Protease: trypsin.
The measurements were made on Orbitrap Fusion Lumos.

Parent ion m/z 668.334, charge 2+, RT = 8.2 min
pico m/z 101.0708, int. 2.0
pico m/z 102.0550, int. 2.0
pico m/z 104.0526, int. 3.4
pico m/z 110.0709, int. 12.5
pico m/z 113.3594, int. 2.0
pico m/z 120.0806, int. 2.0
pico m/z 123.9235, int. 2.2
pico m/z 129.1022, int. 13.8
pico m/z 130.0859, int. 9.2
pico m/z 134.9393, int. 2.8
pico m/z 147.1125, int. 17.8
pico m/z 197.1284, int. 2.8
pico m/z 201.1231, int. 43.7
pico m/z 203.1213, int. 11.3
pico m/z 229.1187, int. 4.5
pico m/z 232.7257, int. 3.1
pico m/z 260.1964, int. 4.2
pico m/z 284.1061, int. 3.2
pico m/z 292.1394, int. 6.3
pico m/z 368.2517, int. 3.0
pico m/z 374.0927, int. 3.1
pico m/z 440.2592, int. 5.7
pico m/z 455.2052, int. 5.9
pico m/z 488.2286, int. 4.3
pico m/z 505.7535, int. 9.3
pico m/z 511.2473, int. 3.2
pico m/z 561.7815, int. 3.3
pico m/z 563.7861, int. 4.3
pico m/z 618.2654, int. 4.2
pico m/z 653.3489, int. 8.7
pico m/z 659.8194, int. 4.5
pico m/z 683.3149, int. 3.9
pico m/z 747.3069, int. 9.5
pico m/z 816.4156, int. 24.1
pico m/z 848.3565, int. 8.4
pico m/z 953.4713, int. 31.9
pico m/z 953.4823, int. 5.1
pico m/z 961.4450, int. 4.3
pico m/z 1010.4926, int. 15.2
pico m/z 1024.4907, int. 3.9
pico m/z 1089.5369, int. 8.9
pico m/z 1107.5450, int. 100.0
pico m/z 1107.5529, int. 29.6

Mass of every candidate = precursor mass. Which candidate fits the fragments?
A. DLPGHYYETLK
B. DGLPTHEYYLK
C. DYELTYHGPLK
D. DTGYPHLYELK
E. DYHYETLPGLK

It is A, DLPGHYYETLK. b and y ion matches: 10 for A, 3 for B, 2 for C, 2 for D and 2 for E.

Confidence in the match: 0.99
Fragment matches: imm E (102.0550) | imm H (110.0709) | y1-H2O (129.1022) | y1-NH3 (130.0859) | y1 (147.1125) | a2 (201.1231) | b2 (229.1187) | y2 (260.1964) | internal PGH (292.1394) | internal PGHY (455.2052) | y8^2 (505.7535) | internal PGHYY (618.2654) | y5 (653.3489) | p-NH3^2 (659.8194) | b6 (683.3149) | internal PGHYYE (747.3069) | y6 (816.4156) | y7 (953.4713) | y8 (1010.4926) | y9-H2O (1089.5369) | y9 (1107.5450)